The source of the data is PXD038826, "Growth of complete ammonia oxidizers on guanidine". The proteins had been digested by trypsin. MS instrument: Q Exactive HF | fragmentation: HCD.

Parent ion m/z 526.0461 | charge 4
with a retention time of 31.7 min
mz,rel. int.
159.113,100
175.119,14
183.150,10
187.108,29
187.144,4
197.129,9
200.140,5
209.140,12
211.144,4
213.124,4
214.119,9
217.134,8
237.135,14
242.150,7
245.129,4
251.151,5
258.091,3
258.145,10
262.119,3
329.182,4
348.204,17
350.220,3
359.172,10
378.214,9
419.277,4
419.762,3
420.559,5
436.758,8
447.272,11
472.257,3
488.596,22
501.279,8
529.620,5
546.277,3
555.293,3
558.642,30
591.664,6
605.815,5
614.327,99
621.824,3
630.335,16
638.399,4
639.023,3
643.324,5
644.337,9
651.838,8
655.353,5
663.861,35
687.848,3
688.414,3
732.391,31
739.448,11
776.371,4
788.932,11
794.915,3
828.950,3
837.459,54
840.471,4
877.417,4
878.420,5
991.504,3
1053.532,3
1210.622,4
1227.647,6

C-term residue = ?
Arginine, written R.

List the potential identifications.
#1 SVAAVPLHVPEEGLGVNTRR, probability 99%

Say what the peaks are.
ion	m/z
a2	159.113
y1	175.119
int(PL-CO)	183.150
b2	187.108
int(VP)	197.129
int(HV-CO)	209.140
int(PL)	211.144
int(VN)	214.119
int(HV)	237.135
int(VAA)	242.150
int(LH)	251.151
b3	258.145
b4	329.182
int(PLH)	348.204
int(LHV)	350.220
y8^2	436.758
int(VPLH)	447.272
y13^3	488.596
y9^2	501.279
y15^3	558.642
y16^3	591.664
y11-NH3^2	605.815
y11^2	614.327
y18^3	639.023
y12-NH3^2	655.353
y12^2	663.861
y13^2	732.391
y14^2	788.932
y15-NH3^2	828.950
y15^2	837.459
y11-NH3	1210.622
y11	1227.647

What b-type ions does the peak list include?
b2, b3 and b4.

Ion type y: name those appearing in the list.
y1, y8, y9, y11, y12, y13, y14, y15, y16 and y18.

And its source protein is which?
Bifunctional protein GlmU (glmU, A0A0S4KVV4), residues 246 to 265.

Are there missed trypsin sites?
Yes: after R19 (1 in all).